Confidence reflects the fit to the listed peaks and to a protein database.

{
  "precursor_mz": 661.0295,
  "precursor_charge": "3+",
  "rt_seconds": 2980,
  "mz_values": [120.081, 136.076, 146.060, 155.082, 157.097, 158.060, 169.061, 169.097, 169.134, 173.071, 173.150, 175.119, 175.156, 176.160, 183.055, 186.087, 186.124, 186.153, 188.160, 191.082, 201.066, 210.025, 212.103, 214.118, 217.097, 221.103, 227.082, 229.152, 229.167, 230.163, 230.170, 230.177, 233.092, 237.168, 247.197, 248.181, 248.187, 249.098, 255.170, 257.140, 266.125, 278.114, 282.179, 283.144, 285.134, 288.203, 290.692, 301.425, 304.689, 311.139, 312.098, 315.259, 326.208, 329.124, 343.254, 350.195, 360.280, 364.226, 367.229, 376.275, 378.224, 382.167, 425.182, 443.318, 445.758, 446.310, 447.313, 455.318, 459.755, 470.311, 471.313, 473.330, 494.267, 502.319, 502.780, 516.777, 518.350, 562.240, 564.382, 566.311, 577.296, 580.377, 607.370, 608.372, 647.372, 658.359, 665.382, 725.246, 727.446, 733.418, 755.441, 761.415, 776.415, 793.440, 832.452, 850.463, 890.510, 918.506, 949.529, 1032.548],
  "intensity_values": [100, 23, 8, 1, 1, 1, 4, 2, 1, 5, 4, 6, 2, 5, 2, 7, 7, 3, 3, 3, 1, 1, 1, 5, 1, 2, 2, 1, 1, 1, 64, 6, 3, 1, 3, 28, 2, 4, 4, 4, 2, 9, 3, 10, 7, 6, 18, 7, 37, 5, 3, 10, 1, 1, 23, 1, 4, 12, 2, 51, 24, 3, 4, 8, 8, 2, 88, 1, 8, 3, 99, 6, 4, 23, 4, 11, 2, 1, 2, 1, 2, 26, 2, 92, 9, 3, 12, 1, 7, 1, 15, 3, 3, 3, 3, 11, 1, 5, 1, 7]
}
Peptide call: (tmt)-IQHFYNVGQW(diox)AK(tmt) (90%)
Chemical formula: C87[13C]8H139N21[15N]2O23
Monoisotopic mass: 1980.0623 Da
Share of listed intensity explained: 77%
Cleavages seen: 11 of 11
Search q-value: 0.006
Organism: Mus musculus
Observed mass: 1980.067 Da
Residues the ladder does not order: none
Explained peaks: 120.081 imm(F), 471.313 b2, 608.372 b3, 447.313 y2, 230.170 intact tag, 376.275 y1, 304.689 b3 2+, 580.377 a3, 378.224 b4 2+, 343.254 b1, 136.076 imm(Y), 755.441 b4, 665.382 y3, 516.777 b6 2+, 850.463 y5, 315.259 a1, 283.144 internal FY-CO, 647.372 y3-H2O, 278.114 internal YN, 459.755 b5 2+, 443.318 a2, 727.446 a4, 186.087 internal GQ, 1032.548 b6, 285.134 internal HF, 186.124 internal NV-CO, 214.118 internal NV, 311.139 internal FY, 918.506 b5, 257.140 internal HF-CO, 425.182 internal FYN, 776.415 y4-NH3, 793.440 y4, 266.125 internal QH, 890.510 a5, 566.311 b7 2+, 949.529 y6, 157.097 internal VG, 562.240 internal HFYN

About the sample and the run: The sample analysed here came from Mus musculus. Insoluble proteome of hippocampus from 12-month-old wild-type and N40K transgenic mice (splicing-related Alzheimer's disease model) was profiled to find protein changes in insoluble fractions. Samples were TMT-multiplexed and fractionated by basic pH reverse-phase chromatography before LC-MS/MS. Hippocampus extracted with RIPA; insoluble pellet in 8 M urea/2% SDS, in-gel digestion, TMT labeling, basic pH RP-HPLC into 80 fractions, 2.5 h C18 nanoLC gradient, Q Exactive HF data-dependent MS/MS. Recorded for this sample: run type: fraction series; material: hippocampus; time: 12 months of age; extract: RIPA-insoluble fraction (8 M urea, 2% SDS); tmt mix: wild type and N40K transgenic; fraction: 33. Digestion was done with trypsin. Tandem mass spectra were obtained on Q Exactive HF by means of HCD fragmentation.